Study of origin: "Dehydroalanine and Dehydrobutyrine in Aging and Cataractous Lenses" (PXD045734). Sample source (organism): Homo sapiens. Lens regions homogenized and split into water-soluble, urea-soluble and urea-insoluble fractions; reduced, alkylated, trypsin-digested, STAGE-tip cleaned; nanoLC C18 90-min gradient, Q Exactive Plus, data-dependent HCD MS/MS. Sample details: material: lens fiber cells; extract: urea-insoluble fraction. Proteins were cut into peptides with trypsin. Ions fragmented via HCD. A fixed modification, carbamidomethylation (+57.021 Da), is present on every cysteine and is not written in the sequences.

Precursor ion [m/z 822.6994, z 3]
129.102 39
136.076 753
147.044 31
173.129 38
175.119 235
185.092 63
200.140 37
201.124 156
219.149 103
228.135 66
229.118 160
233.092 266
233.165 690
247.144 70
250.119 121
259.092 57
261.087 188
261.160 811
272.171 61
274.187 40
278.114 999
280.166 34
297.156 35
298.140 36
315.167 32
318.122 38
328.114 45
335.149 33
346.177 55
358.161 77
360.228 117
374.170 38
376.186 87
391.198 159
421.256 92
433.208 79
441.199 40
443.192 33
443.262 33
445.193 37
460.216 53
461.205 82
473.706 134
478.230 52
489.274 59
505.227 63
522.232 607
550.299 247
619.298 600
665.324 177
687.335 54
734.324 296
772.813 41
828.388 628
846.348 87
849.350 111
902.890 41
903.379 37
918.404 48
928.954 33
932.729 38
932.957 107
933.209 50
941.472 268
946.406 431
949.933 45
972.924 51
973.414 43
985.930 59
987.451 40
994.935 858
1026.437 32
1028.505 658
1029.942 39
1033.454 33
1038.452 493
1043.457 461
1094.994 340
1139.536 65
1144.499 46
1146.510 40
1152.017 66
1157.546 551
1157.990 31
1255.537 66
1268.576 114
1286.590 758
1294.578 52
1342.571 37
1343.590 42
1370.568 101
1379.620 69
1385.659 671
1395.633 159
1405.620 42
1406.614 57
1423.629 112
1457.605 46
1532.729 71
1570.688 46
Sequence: unidentified
Neutral mass: 2465.076 Da